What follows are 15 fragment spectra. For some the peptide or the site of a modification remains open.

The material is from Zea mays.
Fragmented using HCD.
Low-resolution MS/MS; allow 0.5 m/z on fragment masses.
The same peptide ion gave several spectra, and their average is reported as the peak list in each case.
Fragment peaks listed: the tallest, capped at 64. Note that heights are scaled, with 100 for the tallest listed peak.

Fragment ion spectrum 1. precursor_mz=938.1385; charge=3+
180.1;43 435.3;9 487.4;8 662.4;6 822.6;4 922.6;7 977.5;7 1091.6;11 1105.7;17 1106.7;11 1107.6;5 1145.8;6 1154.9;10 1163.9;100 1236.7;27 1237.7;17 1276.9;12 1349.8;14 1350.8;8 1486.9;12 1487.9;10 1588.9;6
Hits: {"IM(ox)LLPEDDPNATHIMIATGTGVAPYR": 0.90}
Marked peaks:
y22(2+)	1163.9
y12	1236.7
y11	1105.7
y12 M+1	1237.7
y13	1349.8
y24(2+)	1276.9
y14	1486.9
y11 M+1	1106.7
y14 M+1	1487.9
y3	435.3
y13 M+1	1350.8
b4	487.4
y6	662.4

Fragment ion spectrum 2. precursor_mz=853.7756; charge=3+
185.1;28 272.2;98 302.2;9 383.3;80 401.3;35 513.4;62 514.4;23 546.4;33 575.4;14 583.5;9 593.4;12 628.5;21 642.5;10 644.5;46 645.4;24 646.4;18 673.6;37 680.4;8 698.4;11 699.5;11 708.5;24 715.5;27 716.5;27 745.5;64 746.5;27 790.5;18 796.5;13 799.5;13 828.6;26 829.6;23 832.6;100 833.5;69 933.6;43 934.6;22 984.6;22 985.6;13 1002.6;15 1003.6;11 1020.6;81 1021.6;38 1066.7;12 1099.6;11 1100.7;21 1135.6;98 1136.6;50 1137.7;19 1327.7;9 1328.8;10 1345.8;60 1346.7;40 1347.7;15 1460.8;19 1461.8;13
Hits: {"GLASK(ac)GIYPAVDPLDSTSTMLQPR": 0.90}
Marked peaks:
y7 or b8	832.6
y2	272.2
y10	1135.6
y9	1020.6
y3-17	383.3
y6	745.5
y4	513.4
y12	1345.8
y10 M+1	1136.6
y5	644.5
y8	933.6
y12 M+1	1346.7
y9 M+1	1021.6
y12(2+)	673.6
y6 M+1	746.5
y5 M+1	645.4
y4 M+1	514.4
y8 M+1	934.6
y13	1460.8
y18(2+) or y9-18	1002.6
y13 M+1	1461.8
b11	1099.6
y12-18	1327.7

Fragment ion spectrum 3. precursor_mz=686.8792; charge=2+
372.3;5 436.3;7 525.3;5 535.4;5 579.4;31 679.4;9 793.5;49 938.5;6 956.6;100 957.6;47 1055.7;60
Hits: {"FGIVYVDFATLK": 0.90}
Marked peaks:
y8	956.6
y9	1055.7
y7	793.5
y8 M+1	957.6
y5	579.4
b6	679.4
y8-18	938.5

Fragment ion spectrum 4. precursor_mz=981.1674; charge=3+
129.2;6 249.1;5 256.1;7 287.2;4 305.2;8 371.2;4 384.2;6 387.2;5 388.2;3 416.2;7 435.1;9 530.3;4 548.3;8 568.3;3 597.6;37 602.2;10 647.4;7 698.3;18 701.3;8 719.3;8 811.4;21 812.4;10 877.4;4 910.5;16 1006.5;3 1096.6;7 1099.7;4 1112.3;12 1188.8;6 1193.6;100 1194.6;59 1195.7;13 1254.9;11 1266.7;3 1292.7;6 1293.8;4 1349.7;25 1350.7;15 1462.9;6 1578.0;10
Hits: {"GGAFTGEVSAEM(ox)LVNLGVPWVILGHSER": 0.90}
Marked peaks:
y10	1193.6
y10 M+1	1194.6
y10(2+)	597.6
y12	1349.7
y7	811.4
y6	698.3
y8	910.5
y12 M+1	1350.7
y20(2+)	1112.3
y23(2+)	1254.9
b7-18	602.2
y7 M+1	812.4
a4	305.2
b8-18	701.3
b8	719.3
b5-18	416.2
y9	1096.6
y13	1462.9
y11	1292.7
y2-17	287.2
y11 M+1	1293.8
b10	877.4
b13	1266.7
y5-17	568.3
b11	1006.5

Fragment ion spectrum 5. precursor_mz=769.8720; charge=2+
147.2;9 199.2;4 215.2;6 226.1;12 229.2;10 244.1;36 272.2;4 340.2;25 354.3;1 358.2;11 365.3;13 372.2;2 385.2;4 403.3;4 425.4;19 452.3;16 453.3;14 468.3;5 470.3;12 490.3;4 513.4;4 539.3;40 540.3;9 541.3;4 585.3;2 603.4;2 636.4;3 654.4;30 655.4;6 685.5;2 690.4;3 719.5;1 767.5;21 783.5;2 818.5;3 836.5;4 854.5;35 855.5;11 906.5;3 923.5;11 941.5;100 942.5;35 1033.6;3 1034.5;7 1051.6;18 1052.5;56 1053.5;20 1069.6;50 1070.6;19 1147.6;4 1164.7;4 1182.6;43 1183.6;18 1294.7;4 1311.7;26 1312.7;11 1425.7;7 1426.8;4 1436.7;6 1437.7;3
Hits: {"INELQSSLDSSMSK": 0.99}
Marked peaks:
y9	941.5
y10-17	1052.5
y10	1069.6
y11	1182.6
y5	539.3
y9 M+1	942.5
y8	854.5
y6	654.4
y12	1311.7
b3-17	340.2
y7	767.5
y10-17 M+1	1053.5
y11 M+1	1183.6
y10-18	1051.6
y4 or b4-18	452.3
y3	365.3
b4	470.3
y8 M+1	855.5
y12 M+1	1312.7
y9-18	923.5
y1	147.2
y5 M+1	540.3
y13	1425.7
y6 M+1	655.4
y8-18	836.5
y12-17	1294.7
y11-18	1164.7
y13 M+1	1426.8
y6-18	636.4
b6	685.5

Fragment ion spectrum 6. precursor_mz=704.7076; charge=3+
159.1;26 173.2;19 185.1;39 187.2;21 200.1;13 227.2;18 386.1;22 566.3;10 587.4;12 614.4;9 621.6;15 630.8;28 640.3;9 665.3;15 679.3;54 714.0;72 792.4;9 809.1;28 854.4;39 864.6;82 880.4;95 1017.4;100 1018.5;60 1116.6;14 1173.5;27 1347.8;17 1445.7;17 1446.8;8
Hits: {"GDVLIGLPSSGVHSN(deam)GFSLVR": 0.90}
Marked peaks:
y9	1017.4
y8	880.4
y17(2+)	864.6
y14-18(2+)	714.0
y9 M+1	1018.5
b18-18(2+)	854.4
y12(2+)	630.8
y11	1173.5
y11-18(3+)	386.1
b2	173.2
y13	1347.8
y5	621.6
y13-18(2+)	665.3
y10	1116.6
y11(2+)	587.4
a7	640.3
y18(3+)	614.4

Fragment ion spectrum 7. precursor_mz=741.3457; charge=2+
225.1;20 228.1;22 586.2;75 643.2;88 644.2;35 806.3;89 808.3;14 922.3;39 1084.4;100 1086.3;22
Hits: {"GVAGLYDYGPPGC(cam)R": 0.90}
Marked peaks:
y9	1084.4
y7	806.3
y6	643.2
y5	586.2
y6 M+1	644.2
b3	228.1

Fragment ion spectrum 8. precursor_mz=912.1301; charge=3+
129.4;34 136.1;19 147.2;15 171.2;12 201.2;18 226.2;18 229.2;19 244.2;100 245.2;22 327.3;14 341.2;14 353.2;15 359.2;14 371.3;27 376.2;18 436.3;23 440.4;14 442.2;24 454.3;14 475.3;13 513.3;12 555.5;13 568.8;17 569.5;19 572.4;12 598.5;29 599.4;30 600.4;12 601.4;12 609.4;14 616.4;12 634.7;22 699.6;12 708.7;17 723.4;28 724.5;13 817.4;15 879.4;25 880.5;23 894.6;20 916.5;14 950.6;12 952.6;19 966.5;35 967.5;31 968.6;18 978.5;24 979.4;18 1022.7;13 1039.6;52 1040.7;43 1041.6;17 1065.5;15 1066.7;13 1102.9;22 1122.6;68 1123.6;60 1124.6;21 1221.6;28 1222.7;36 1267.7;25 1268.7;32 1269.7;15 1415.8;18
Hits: {"KVVISAPSADAPMFVVGVNENSYDPK": 0.99}
Marked peaks:
y2	244.2
y10	1122.6
y10 M+1	1123.6
b11	1039.6
b11 M+1	1040.7
y8	966.5
b6	598.5
y6	723.4
y11	1221.6
b13	1267.7
b13(2+)	634.7
Imm-Y	136.1
y2-18	226.2
b12(2+)	568.8
y1	147.2
y9	1065.5
b4	440.4
b3	327.3
y3	359.2
y5	609.4
y3-18	341.2
y6 M+1	724.5
b11-17	1022.7
b10-18	950.6

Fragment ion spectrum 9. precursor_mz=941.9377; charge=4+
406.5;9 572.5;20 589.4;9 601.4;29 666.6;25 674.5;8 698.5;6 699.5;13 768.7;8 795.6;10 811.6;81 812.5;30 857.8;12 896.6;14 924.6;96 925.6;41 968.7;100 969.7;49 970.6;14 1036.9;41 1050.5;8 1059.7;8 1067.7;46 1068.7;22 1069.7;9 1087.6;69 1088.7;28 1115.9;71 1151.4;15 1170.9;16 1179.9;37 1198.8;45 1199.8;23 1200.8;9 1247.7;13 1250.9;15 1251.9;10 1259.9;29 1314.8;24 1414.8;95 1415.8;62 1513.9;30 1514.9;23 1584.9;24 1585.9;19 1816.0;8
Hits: {"IHFMAPNIYC(cam)C(cam)GAGTAADTEAVTDMVSSQLQLHR": 0.90}
Marked peaks:
y8	968.7
b8	924.6
y12	1414.8
b7	811.6
y21(2+)	1115.9
y12 M+1	1415.8
y8 M+1	969.7
y9	1067.7
y10	1198.8
b8 M+1	925.6
y19(2+)	1036.9
y23(2+)	1179.9
y13	1513.9
b7 M+1	812.5
y24(2+)	1259.9
y5	666.6
y14	1584.9
y10 M+1	1199.8
y13 M+1	1514.9
y9 M+1	1068.7
a5	572.5
y14 M+1	1585.9
y23-18(2+)	1170.9
y22(2+)	1151.4
a8	896.6
b10	1247.7
y15(2+)	857.8
b7(2+)	406.5
a9	1059.7
b13(2+)	768.7

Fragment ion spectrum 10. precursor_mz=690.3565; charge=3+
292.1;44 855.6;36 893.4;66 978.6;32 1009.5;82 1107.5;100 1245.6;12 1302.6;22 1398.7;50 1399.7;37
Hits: {"IN(deam)IIDTPGHVDFTLEVER": 0.60}
Marked peaks:
y9	1107.5
y7	893.4
y12	1398.7
y12 M+1	1399.7
y15-18(2+)	855.6
y17(2+)	978.6

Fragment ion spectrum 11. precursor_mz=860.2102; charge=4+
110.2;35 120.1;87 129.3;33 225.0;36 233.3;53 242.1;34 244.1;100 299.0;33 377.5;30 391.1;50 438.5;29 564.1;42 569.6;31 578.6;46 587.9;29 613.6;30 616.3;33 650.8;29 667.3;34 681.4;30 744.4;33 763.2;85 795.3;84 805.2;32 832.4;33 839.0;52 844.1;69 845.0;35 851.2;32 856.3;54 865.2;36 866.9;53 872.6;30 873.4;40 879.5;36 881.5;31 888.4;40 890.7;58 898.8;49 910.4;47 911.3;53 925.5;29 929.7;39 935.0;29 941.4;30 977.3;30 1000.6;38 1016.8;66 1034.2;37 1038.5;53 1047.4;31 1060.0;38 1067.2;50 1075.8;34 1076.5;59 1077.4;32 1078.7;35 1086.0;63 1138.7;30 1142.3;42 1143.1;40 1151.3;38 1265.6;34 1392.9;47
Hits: {"IFSHMKPNSILGLSHGFLLGHLQSLGFDFPK": 0.99}
Marked peaks:
y2	244.1
Imm-F	120.1
b21(3+) or b14(2+)	763.2
b28(3+)	1016.8
y20(2+)	1086.0
a2	233.3
y9	1038.5
y3	391.1
y8	910.4
y21(2+)	1142.3
y16(2+)	888.4
y18(2+)	1000.6
Imm-H	110.2
b20(2+)	1075.8
b15(2+)	832.4
b5	616.3
b6	744.4
b19(2+)	1047.4
b24(3+)	872.6
y26(3+)	941.4
b10-17	1138.7

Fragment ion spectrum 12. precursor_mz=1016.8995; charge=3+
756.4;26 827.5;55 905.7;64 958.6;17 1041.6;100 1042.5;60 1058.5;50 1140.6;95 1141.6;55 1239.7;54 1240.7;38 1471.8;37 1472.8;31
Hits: {"HTLEIIHLLTDANPIQVVVDAIINSGPR": 0.60}
Marked peaks:
y10	1041.6
y11	1140.6
b16(2+)	905.7
y10 M+1	1042.5
y8	827.5
y11 M+1	1141.6
y12	1239.7
y12 M+1	1240.7
b13	1471.8
b13 M+1	1472.8
y7	756.4
b27(3+)	958.6

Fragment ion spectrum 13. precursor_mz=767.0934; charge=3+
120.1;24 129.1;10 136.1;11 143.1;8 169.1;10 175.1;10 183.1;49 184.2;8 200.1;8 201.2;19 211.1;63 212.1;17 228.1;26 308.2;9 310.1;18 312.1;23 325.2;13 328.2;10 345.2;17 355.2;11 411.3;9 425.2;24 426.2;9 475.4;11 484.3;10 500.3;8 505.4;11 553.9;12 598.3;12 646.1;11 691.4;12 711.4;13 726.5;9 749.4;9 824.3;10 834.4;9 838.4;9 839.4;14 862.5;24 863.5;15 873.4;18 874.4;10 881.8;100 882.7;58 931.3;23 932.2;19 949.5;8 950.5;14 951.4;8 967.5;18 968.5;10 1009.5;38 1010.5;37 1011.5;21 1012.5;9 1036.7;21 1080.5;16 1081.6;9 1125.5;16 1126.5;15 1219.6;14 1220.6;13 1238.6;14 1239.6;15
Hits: {"INPLVPVDLVIDHSVQ(deam)VDVAR": 0.98}
Marked peaks:
y16(2+)	881.8
b2-17	211.1
b2	228.1
y19(2+)	1036.7
y3	345.2
y11	1239.6
b3	325.2
y3-17	328.2
y1	175.1
y13(2+)	726.5
b3-17	308.2
a2	200.1

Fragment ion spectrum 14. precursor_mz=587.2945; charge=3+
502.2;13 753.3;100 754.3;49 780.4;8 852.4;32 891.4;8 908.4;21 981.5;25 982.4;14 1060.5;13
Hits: {"FKDIFQEVYEAGWK": 0.60}
Marked peaks:
y6	753.3
y6 M+1	754.3
y7	852.4
y8	981.5
b7	908.4
y8 M+1	982.4
b7-17	891.4

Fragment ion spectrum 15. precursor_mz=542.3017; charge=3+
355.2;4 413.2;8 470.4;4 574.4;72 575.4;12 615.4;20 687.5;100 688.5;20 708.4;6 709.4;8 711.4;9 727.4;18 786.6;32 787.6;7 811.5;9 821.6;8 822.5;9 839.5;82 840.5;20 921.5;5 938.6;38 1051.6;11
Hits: {"KPAEDGQLVILAAGDK": 0.60}
Marked peaks:
y7	687.5
b8	839.5
y6	574.4
b9	938.6
y8	786.6
y7 M+1	688.5
b8 M+1	840.5
y6 M+1	575.4
b10	1051.6
b8-17	822.5
a8	811.5
b8-18	821.6
b7-17	709.4
y8 M+1	787.6
b7-18	708.4
b9-17	921.5